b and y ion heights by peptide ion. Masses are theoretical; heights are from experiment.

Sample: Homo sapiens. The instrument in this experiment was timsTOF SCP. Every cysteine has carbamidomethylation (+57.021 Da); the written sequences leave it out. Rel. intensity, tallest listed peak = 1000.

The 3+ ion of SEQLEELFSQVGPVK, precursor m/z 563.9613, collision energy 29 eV
499.324: 1000 y5
357.711: 898 y7^2
714.414: 755 y7
716.310: 633 b6
343.234: 490 y3
400.255: 483 y4
627.382: 463 y6
458.225: 428 b4
829.394: 415 b7
861.483: 401 y8
345.140: 388 b3
976.462: 313 b8

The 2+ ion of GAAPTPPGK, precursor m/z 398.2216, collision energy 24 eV
398.240: 1000 y4
301.187: 913 y3
596.340: 696 y6
667.377: 493 y7
499.287: 391 y5
398.203: 283 b5

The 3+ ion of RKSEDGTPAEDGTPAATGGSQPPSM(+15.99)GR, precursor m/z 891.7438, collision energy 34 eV
660.313: 1000 y6
792.368: 865 b16^2
672.805: 825 b13^2
756.850: 770 b15^2
616.305: 762 b5
842.892: 722 b17^2
1029.463: 722 y22^2
665.314: 690 y14^2
932.425: 571 y9
774.374: 548 b7
1007.459: 516 b21^2

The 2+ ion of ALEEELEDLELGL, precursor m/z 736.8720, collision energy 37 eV
314.171: 1000 b3
544.334: 963 y5
685.340: 833 b6
572.256: 685 b5
302.207: 676 y3
443.214: 648 b4
788.404: 621 y7
814.383: 556 b7
929.410: 556 b8
1171.536: 519 b10

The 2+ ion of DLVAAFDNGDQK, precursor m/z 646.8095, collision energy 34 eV
328.187: 1000 b3
229.118: 962 b2
1064.501: 406 y10
732.356: 391 b7
965.432: 353 y9

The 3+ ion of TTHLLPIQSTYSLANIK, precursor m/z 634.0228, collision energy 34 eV
566.330: 1000 b5
645.393: 790 y6
558.361: 656 y5
332.195: 581 b6^2
667.869: 531 y12^2
452.766: 513 b8^2
340.162: 491 b3
445.277: 482 y4
374.240: 460 y3
808.456: 455 y7
619.343: 424 y11^2
663.382: 384 b6
388.737: 379 b7^2
453.246: 330 b4
904.525: 290 b8
909.504: 237 y8
776.466: 228 b7
996.536: 188 y9